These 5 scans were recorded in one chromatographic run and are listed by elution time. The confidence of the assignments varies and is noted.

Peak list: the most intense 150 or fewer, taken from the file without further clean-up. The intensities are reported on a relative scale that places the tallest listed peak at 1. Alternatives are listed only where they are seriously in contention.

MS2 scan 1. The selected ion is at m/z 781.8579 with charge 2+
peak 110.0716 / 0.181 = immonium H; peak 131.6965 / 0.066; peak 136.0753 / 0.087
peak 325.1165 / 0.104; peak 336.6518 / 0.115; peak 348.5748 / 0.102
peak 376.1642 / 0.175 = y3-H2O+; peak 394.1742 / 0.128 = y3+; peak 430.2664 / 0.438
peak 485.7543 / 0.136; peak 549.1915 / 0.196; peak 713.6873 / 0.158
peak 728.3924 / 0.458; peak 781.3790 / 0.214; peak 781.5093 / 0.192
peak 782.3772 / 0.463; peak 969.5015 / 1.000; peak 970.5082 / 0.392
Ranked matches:
1) FDPKEHFNGPC(+57.02)SK, 0.50

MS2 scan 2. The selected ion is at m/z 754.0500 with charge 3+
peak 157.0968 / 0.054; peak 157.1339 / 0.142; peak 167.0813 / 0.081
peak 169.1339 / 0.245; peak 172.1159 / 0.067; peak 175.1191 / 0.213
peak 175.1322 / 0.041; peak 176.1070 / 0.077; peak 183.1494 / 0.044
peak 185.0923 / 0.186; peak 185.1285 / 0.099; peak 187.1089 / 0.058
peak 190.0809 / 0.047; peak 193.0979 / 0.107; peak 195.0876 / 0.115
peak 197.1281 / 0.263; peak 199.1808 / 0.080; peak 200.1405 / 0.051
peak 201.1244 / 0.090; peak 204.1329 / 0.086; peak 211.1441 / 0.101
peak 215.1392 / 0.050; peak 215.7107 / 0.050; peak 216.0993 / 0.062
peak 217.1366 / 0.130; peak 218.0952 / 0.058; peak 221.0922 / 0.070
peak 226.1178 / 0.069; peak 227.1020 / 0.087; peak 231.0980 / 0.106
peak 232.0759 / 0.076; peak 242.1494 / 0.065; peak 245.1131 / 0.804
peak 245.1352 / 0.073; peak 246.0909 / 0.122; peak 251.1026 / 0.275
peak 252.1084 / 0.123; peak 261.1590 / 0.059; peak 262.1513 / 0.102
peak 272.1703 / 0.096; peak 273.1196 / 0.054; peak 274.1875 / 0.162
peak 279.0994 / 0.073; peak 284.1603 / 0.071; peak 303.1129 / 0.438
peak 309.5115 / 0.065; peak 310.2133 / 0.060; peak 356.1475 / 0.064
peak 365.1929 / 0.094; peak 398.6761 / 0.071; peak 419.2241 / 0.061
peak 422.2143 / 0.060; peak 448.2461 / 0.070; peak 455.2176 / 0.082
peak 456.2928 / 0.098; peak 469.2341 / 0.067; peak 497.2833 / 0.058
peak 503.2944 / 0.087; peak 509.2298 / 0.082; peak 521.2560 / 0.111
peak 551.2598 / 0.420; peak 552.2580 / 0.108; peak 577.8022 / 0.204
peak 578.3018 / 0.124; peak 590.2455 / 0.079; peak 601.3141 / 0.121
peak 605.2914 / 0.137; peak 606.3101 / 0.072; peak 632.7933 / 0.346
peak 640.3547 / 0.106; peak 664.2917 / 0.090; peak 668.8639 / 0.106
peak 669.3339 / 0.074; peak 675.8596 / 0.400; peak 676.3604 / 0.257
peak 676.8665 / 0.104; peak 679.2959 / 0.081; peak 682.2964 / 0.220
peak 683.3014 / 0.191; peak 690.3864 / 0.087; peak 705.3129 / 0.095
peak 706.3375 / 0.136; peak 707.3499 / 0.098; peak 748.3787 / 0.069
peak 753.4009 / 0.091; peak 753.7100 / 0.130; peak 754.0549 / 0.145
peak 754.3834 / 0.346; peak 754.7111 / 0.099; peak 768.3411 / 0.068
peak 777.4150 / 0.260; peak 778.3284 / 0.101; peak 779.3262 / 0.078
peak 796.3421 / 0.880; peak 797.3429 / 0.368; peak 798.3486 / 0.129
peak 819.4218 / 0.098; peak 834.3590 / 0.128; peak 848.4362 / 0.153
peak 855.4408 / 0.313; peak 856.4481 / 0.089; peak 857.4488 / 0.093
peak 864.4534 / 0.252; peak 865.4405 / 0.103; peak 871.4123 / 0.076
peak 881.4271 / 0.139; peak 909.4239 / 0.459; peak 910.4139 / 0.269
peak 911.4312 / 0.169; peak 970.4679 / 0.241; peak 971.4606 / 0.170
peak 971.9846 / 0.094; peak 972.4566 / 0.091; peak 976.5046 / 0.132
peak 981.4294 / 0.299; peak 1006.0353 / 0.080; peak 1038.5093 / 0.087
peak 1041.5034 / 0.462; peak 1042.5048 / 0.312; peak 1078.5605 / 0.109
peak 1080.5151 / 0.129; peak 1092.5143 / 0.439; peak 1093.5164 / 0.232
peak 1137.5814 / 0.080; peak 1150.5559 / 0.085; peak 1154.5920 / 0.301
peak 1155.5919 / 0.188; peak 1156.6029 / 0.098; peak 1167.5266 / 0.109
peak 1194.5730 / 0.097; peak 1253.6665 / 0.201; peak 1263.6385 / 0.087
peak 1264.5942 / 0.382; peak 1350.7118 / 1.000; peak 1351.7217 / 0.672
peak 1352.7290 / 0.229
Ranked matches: none found
Seems to contain ions of: HGGLGEMNIPVLADTNHQISR [z=3] - 175.1191 y1+; 195.0876 b2+; 252.1084 b3+; 262.1513 y2+; 365.1929 b4+; 422.2143 b5+; 503.2944 y4+; 551.2598 b6+; 640.3547 y5+; 682.2964 b7+; 796.3421 b8+; 855.4408 y7+; 909.4239 b9+; 970.4679 y8+; 1041.5034 y9+; 1154.5920 y10+; 1253.6665 y11+; 1350.7118 y12+

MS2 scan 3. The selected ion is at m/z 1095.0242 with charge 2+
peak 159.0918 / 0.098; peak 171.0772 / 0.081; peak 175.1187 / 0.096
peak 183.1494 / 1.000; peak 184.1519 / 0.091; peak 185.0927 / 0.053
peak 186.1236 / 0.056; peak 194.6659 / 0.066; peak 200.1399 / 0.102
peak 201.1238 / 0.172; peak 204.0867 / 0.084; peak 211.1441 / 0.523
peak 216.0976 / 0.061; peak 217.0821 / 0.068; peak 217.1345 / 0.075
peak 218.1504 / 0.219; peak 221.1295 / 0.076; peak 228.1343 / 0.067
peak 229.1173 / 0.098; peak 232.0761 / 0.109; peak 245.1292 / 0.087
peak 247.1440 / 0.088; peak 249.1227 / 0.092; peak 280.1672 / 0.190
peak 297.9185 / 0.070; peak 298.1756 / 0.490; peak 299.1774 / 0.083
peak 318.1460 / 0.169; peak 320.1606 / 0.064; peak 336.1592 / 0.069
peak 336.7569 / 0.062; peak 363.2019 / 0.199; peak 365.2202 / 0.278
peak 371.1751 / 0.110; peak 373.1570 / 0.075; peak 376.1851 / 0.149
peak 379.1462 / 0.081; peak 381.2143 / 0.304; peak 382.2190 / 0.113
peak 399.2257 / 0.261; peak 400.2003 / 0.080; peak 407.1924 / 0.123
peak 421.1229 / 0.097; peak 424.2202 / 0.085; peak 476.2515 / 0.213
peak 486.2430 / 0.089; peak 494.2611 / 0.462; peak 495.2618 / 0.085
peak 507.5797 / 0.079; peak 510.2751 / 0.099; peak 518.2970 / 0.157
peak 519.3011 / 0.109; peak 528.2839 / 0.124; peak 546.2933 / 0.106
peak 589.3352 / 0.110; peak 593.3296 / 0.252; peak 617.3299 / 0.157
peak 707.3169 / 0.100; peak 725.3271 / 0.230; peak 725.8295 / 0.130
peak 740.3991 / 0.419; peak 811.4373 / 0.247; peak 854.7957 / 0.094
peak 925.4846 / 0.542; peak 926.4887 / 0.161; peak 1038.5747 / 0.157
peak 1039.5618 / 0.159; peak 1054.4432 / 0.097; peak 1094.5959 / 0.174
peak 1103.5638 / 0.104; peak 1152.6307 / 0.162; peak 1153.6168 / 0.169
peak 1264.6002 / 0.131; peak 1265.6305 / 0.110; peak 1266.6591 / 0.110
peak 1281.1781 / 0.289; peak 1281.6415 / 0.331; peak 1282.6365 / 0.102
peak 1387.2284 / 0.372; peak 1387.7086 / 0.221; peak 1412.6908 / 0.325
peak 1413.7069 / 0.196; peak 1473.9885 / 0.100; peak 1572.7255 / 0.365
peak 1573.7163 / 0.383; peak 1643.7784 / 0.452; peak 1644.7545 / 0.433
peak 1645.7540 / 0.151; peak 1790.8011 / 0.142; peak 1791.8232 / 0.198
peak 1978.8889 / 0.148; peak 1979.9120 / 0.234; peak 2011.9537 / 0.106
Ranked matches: no confident match

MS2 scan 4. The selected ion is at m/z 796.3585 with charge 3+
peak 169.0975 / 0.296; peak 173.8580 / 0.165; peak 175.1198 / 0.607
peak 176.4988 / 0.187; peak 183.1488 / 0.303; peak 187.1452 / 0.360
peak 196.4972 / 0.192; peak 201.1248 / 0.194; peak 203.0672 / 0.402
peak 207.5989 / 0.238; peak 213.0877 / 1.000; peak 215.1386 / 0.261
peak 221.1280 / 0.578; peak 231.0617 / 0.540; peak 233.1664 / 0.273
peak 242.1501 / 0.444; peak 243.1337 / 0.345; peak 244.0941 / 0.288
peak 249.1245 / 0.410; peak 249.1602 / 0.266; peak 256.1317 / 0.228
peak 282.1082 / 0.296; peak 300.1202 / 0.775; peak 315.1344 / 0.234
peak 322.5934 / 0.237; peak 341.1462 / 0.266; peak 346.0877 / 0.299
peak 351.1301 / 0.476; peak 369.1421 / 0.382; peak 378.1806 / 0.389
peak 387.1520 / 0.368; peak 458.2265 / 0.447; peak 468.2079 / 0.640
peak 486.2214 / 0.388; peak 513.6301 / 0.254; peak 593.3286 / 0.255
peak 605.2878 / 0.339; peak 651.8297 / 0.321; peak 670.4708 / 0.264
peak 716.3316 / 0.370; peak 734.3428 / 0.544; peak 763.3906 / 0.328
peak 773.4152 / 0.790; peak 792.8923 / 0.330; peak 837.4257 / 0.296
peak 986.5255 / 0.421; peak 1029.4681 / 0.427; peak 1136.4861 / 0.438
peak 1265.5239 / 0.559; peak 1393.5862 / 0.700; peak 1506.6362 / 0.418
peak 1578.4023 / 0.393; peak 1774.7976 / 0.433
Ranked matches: not identified

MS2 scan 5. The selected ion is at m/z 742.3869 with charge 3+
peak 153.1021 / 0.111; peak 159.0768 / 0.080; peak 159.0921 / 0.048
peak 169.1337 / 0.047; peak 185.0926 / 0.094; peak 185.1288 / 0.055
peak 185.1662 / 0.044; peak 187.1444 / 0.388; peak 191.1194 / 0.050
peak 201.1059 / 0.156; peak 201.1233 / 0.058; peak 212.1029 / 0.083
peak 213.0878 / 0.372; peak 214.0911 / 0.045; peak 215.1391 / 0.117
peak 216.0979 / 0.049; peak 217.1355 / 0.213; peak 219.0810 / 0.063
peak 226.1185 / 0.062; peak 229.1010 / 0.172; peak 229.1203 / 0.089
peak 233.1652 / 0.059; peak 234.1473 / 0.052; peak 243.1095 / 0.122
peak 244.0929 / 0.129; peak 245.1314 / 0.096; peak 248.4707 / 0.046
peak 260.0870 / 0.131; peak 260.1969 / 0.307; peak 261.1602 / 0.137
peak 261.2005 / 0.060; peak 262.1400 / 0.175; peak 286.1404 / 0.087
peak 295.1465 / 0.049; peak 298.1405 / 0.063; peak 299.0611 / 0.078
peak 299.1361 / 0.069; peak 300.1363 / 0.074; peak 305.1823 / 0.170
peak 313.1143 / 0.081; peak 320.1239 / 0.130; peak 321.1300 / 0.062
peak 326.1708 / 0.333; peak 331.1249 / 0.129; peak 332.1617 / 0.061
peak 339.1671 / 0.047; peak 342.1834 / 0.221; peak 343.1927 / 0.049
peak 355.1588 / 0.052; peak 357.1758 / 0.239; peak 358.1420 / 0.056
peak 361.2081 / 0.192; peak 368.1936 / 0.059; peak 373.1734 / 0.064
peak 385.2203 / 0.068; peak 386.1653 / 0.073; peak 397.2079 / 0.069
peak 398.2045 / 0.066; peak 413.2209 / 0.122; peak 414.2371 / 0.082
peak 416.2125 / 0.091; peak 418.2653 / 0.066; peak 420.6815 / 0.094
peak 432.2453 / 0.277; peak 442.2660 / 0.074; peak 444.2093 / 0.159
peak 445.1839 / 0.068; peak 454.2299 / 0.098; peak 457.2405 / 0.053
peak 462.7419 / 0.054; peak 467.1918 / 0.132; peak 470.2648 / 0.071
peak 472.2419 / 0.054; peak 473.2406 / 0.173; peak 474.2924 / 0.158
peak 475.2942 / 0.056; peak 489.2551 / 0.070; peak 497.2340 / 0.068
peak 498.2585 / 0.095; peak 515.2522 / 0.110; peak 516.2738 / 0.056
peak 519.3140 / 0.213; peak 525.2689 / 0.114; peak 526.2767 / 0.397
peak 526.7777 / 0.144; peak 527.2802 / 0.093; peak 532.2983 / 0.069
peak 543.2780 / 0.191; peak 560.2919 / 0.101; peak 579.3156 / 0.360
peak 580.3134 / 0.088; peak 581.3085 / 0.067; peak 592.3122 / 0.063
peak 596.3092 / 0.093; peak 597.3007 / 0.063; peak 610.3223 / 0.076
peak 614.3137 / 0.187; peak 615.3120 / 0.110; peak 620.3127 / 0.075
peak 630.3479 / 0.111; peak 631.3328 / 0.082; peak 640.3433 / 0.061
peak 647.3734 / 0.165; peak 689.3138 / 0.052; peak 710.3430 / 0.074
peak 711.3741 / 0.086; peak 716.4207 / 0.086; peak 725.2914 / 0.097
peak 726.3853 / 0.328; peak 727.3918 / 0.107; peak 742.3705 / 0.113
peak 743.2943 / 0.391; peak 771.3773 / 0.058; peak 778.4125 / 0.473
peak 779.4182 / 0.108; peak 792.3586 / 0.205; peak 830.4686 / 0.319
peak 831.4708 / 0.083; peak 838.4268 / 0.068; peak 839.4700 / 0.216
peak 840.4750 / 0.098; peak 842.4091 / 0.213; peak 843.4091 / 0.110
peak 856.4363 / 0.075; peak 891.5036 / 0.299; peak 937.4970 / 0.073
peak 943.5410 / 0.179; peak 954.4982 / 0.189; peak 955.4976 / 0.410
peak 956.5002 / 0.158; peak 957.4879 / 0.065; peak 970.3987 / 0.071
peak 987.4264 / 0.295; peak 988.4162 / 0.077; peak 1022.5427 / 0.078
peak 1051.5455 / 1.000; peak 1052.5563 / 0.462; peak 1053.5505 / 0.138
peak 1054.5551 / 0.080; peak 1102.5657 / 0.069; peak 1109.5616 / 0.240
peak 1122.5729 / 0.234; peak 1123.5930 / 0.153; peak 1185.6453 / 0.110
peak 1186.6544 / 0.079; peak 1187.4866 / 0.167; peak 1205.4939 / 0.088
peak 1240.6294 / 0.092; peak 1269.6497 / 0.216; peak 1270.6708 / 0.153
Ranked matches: not identified
Seems to contain ions of: SPNSPMEPFMSMIMQTLASK [z=3] - 185.0926 b2+; 299.1361 b3+; 305.1823 y3+; 386.1653 b4+; 418.2653 y4+; 519.3140 y5+; 647.3734 y6+; 778.4125 y7+; 987.4264 b9+; 1022.5427 y9+; 1205.4939 b11+

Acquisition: Digested with trypsin. The spectra were recorded with HCD fragmentation.